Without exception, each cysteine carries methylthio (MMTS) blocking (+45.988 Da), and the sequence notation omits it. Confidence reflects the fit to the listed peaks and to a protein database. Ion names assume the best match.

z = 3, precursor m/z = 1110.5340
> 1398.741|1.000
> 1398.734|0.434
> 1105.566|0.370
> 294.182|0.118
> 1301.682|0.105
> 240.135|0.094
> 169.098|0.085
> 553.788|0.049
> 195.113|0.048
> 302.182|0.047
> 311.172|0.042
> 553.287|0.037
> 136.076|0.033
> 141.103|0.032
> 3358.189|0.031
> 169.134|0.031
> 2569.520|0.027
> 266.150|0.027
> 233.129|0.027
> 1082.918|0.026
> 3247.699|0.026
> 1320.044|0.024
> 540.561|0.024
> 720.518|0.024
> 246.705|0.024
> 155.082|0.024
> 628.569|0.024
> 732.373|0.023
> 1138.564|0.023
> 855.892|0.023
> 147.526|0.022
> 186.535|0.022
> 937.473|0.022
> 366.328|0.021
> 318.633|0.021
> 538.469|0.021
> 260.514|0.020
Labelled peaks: 937.473 (y(8)) | 1105.566 (y(10) +PA) | 553.287 (y(10)^2+) | 1301.682 (y(12) +PV) | 1398.741 (y(13) +P) | 1138.564 (y(22)^2+) | 155.082 (b(2) +GP) | 141.103 (int. PA-CO) | 169.098 (int. PA) | 195.113 (int. PP) | 240.135 (int. PAA) | 266.150 (int. APP) | 294.182 (int. PPV) | 311.172 (int. PAAA) | 136.076 (Y immonium) | 553.788 (y(10)^2+ isotope)
Putative peptide: GPYSNPYSTSYSGPYPAAAPPVPASNYPTISR
Confidence in the match: 60%
Lower-ranked matches: n/a

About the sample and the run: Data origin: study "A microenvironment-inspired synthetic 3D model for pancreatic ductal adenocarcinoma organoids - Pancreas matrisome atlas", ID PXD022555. The sample was obtained from Mus musculus. Conditions of this sample: strain: C57BL/6; material: pancreas; health: normal; extract: extracellular matrix proteins. The proteins had been digested by trypsin. The peptides were measured on Q Exactive HF-X.